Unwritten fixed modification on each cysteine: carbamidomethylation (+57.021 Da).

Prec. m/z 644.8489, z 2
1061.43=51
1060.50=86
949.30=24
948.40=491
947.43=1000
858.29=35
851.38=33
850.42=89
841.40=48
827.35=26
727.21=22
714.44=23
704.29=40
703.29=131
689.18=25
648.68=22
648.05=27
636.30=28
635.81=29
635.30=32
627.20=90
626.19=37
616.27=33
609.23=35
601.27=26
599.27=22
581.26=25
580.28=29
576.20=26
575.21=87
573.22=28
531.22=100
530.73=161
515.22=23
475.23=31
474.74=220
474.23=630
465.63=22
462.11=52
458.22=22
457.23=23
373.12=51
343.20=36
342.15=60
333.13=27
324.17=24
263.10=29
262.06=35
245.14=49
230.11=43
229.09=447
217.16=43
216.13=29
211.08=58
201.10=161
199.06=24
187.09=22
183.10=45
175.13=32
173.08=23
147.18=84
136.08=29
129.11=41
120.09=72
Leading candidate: EVIPFQLEASR
Conf.: 0.99
Elemental formula: C58H93N15O18; Measured neutral mass: 1287.683 Da; Residues the ladder does not order: none
Peak labels:
120.09 imm F
175.13 y1
201.10 a2
211.08 b2-H2O
229.09 b2
245.14 y2-NH3
262.06 y2
324.17 b3-H2O
333.13 y3
342.15 b3
462.11 y4
474.23 y8^2
530.73 y9^2
575.21 y5
576.20 y5 iso1
580.28 y10^2
635.81 precursor-H2O^2
703.29 y6
704.29 y6 iso1
714.44 b6
827.35 b7
850.42 y7
851.38 y7 iso1
947.43 y8
948.40 y8 iso1
1060.50 y9
1061.43 y9 iso1

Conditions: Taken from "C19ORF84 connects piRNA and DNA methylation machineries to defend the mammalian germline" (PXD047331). Sample from Mus musculus. Proteins were digested with trypsin. Acquired on Orbitrap Fusion Lumos with HCD. Low-resolution MS/MS; allow 0.5 m/z on fragment masses.